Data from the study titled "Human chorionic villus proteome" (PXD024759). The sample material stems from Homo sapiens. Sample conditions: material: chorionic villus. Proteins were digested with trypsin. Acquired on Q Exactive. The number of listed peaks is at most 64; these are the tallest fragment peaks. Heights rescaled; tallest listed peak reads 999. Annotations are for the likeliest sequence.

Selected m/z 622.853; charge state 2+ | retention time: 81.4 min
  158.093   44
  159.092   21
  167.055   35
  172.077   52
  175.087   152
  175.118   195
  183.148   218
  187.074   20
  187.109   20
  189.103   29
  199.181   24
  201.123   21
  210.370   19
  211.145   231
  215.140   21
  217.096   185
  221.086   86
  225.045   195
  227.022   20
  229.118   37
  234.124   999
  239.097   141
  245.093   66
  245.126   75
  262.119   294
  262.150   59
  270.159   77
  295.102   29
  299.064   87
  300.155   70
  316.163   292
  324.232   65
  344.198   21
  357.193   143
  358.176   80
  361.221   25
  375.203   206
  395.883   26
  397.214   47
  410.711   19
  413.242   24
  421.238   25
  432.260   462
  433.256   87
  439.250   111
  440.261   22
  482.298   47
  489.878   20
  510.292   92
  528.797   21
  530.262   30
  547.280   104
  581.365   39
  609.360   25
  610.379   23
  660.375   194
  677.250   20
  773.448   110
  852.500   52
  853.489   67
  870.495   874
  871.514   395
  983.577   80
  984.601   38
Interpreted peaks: 175.118 (y1); 262.150 (y2); 361.221 (y3); 432.260 (y4); 547.280 (y5); 660.375 (y6); 773.448 (y7); 870.495 (y8); 983.577 (y9); 262.119 (b2); 375.203 (b3); 158.093 (y1-NH3); 245.126 (y2-NH3); 344.198 (y3-NH3); 530.262 (y5-NH3); 852.500 (y8-H2O); 853.489 (y8-NH3); 245.093 (b2-NH3); 357.193 (b3-H2O); 358.176 (b3-NH3); 234.124 (a2); 183.148 (internal-LP-CO); 201.123 (internal-LD-CO); 211.145 (internal-LP); 229.118 (internal-LD); 300.155 (internal-LDA); 439.250 (internal-PLLD); 510.292 (internal-PLLDA); 609.360 (internal-PLLDAV)
Suggested sequence: NFLPLLDAVSR - 99%
Mods: none | Monoisotopic mass: 1243.6925 Da | Matched intensity: 67% | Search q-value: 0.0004 | Measured neutral mass: 1243.691 Da